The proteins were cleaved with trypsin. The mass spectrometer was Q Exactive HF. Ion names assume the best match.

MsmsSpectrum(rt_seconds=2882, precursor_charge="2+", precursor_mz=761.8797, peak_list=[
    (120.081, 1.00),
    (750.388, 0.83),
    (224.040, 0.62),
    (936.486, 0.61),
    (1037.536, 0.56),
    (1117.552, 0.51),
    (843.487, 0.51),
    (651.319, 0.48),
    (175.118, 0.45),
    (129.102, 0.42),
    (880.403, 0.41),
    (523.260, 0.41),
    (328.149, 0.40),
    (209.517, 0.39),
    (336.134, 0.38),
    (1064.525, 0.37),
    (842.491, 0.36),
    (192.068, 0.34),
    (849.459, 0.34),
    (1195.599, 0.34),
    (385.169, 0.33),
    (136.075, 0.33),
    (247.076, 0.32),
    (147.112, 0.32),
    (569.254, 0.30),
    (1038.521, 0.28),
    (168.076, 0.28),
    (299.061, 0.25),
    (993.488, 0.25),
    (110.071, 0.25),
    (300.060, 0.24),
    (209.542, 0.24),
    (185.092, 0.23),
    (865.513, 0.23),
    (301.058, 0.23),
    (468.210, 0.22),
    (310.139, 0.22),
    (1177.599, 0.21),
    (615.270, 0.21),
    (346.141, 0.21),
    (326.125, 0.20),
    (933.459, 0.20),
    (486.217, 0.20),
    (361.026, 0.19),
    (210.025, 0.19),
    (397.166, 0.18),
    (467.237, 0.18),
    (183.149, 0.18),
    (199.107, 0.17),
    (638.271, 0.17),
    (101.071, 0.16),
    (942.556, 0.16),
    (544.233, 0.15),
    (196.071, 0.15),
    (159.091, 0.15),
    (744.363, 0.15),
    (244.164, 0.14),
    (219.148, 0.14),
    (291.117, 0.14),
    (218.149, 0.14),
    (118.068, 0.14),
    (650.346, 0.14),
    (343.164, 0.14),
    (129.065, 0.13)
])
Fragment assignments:
* 175.118 = y1 +R
* 880.403 = y7
* 993.488 = y8 +I
* 1064.525 = y9 +A
* 1177.599 = y10 +I
* 247.076 = b2 +MD
* 346.141 = b3 +V
* 343.164 = y3-NH3
* 136.075 = immonium Y
Matches:
#1 MDVIAIYEVEQGR (confidence 0.90)
Modified residues: none
Chemical formula: C66H107N17O22S
Calculated monoisotopic mass: 1521.7497 Da
Mass error: -3.2 ppm
Share of listed intensity explained: 14%
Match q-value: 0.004
Precursor neutral mass: 1521.745 Da